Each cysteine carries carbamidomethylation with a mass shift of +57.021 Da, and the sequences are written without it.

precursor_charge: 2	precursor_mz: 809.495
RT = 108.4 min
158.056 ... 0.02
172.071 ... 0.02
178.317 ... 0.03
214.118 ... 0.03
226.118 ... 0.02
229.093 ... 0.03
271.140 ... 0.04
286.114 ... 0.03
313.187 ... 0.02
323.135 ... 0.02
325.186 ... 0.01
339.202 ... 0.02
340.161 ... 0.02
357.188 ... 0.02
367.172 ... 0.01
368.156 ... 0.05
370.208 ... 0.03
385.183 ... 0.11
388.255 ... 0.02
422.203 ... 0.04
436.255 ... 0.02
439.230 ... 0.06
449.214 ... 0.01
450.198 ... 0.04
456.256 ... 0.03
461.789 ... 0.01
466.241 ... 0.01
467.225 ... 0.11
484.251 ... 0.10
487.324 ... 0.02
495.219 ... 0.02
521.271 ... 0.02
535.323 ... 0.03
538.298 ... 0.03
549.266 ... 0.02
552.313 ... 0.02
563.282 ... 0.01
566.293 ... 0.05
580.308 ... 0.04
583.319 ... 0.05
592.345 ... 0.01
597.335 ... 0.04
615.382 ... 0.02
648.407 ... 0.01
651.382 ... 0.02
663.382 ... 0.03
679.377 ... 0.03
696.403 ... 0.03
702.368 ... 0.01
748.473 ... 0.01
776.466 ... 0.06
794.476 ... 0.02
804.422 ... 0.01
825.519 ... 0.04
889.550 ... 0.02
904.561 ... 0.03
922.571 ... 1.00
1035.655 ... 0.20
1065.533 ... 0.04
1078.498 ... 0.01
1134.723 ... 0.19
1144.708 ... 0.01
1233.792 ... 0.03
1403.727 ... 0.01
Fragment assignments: 388.255 is y4 | 487.324 is y5 | 615.382 is y6 | 825.519 is y8 | 922.571 is y9 | 461.789 is y9++ | 1035.655 is y10 | 1134.723 is y11 | 1233.792 is y12 | 214.118 is b2 | 271.140 is b3 | 385.183 is b4 | 484.251 is b5 | 583.319 is b6 | 696.403 is b7 | 367.172 is b4-H2O | 368.156 is b4-NH3 | 466.241 is b5-H2O | 467.225 is b5-NH3 | 566.293 is b6-NH3 | 679.377 is b7-NH3 | 357.188 is a4 | 456.256 is a5 | 172.071 is internal-NG | 286.114 is internal-NGN | 313.187 is internal-NVV | 339.202 is internal-PLQ | 370.208 is internal-GNVV | 436.255 is internal-PPLQ | 535.323 is internal-PPLQV | 592.345 is internal-PPLQVG
Shortlist:
- VNGNVVIPPLQVGALK (prob. 90%)
Monoisotopic mass: 1616.9614 Da
Intensity explained: 74%
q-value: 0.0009

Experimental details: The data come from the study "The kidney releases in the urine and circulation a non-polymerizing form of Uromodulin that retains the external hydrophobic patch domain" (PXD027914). Recorded for this sample: organism: Homo sapiens; method: Orbitrap Fusion Lumos, trypsin digest, EThcD. Proteolysis: trypsin. Fragmentation type: HCD.